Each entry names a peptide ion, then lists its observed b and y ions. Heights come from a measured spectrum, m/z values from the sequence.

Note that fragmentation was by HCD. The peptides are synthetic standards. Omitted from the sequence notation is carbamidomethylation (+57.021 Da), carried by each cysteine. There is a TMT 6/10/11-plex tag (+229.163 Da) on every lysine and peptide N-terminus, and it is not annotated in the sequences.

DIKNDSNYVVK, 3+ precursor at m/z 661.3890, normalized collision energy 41
picco 345.197: 580 <b1>
picco 376.276: 740 <y1>
picco 408.273: 60 <b3++>
picco 458.281: 170 <b2>
picco 465.295: 80 <b4++>
picco 475.344: 640 <y2>
picco 522.808: 1000 <b5++>
picco 566.324: 140 <b6++>
picco 574.413: 300 <y3>
picco 623.346: 810 <b7++>
picco 704.877: 400 <b8++>
picco 737.476: 150 <y4>
picco 754.411: 150 <b9++>
picco 762.943: 40 <y9++>
picco 803.946: 20 <b10++>
picco 819.485: 70 <y10++>
picco 851.519: 70 <y5>
picco 929.582: 10 <b4>
picco 938.551: 200 <y6>
picco 1044.609: 80 <b5>
picco 1053.578: 40 <y7>
picco 1167.621: 50 <y8>
picco 1245.684: 100 <b7>
picco 1408.747: 50 <b8>
picco 1507.816: 20 <b9>

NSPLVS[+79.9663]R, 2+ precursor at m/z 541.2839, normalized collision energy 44
picco 175.119: 830 <y1>
picco 344.213: 420 <b1>
picco 431.245: 1000 <b2>
picco 528.298: 90 <b3>
picco 641.382: 630 <b4>
picco 740.450: 90 <b5>

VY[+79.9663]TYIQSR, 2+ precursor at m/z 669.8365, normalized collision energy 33
picco 175.119: 1000 <y1>
picco 262.151: 540 <y2>
picco 329.239: 580 <b1>
picco 390.210: 730 <y3>
picco 503.294: 260 <y4>
picco 572.268: 150 <b2>
picco 666.357: 170 <y5>
picco 673.316: 340 <b3>
picco 767.405: 150 <y6>
picco 836.379: 870 <b4>
picco 949.463: 930 <b5>
picco 1010.434: 400 <y7>
picco 1077.522: 400 <b6>
picco 1164.554: 270 <b7>